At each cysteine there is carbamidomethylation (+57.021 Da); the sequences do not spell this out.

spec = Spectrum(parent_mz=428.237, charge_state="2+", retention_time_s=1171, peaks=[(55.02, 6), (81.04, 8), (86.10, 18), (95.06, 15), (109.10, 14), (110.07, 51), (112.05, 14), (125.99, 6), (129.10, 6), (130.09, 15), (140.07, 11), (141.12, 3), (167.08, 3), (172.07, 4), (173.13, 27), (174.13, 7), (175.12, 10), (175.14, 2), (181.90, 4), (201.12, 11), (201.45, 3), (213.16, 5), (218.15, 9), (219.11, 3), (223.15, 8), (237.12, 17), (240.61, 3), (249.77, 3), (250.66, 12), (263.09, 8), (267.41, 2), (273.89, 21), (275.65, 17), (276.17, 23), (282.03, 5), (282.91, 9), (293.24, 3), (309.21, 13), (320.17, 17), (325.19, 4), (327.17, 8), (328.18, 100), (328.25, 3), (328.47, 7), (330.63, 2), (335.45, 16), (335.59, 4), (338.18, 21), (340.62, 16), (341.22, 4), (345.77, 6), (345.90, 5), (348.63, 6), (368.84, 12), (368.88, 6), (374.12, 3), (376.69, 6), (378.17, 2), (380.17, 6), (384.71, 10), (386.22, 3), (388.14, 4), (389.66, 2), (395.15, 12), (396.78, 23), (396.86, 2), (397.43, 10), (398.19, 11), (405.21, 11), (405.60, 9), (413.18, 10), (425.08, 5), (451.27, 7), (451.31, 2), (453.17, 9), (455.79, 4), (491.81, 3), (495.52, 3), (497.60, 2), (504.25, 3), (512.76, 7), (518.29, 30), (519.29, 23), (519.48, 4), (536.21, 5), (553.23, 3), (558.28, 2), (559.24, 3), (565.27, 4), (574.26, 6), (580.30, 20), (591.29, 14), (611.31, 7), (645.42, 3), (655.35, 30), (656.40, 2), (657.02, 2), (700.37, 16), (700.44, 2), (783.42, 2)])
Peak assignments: immonium L/I at 86.10, immonium H at 110.07, a2 at 173.13, y1 at 175.12, b2 at 201.12, y2 at 276.17, b3-H2O at 320.17, y5++ at 328.18, b3 at 338.18, y6++ at 384.71, y3 at 405.21, b4 at 451.27, y4 at 518.29, b5 at 580.30, y5 at 655.35
Proposed sequence: SIHIETR
Posterior probability: 99%
PTMs: none | Chemical formula: C36H62N12O12 | Share of listed intensity explained: 39% | Bonds covered: 6 of 6 | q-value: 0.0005 | Neutral mass: 854.459 Da | Residues the ladder does not order: none

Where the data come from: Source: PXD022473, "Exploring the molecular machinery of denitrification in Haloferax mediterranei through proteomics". Source species: Haloferax mediterranei ATCC 33500. Experimental condition: strain: R-4 (ATCC 33500); material: membrane fraction (detergent micelles); genotype: wild type; treatment: anaerobic with 50 mM nitrate (denitrifying); time: 6 days anaerobic incubation; medium: 20% salt water with 0.5% yeast extract; extract: Triton X-100 solubilised membrane proteins; method: reversed-phase peptide LC, positive ESI QTOF, Auto MS/MS. The proteins were cleaved with trypsin. Fragmentation | CID.